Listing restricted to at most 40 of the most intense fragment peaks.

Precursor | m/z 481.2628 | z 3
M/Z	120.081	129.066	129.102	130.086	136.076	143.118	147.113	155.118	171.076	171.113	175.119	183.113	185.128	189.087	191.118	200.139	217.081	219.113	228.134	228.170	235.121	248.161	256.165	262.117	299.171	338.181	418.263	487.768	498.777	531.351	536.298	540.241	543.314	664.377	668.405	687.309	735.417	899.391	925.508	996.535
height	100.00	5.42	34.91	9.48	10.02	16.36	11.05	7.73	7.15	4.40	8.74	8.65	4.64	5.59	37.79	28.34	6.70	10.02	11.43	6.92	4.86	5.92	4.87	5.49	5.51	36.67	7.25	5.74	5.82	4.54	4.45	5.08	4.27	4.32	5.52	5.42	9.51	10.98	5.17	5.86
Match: AFNLAEQHLGLTK
P(correct): 99%
Alternative assignments: none found
Formula: C65H104N18O19
Theoretical neutral mass: 1440.7725 Da
Precursor mass error: -4.1 ppm
Intensity explained: 66%
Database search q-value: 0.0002
Taxon: Mus musculus
Measured neutral mass: 1440.767 Da
Order taken from the database: A1-F2, N3-L4, E6-Q7, G10-L11
Interpreted peaks:
Imm-F 120.081
y1-H2O 129.102
y1-NH3 130.086
int LG-CO 143.118
y1 147.113
int LG 171.113
int LA 185.128
a2 191.118
int NL-CO 200.139
b2 219.113
int NL 228.134
y2 248.161
int FN 262.117
int NLA 299.171
y4 418.263
y9(2+) 498.777
y5 531.351
y6 668.405
y8 925.508
y9 996.535

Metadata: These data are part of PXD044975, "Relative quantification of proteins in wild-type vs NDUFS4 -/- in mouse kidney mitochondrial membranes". The sample material stems from Mus musculus. Sample conditions: material: kidney mitochondrial membranes; genotype: Ndufs4 knockout (-/-); health: Leigh syndrome model; time: age 4-5 weeks. Protein cleavage by trypsin. Data were collected with HCD fragmentation on Q Exactive HF.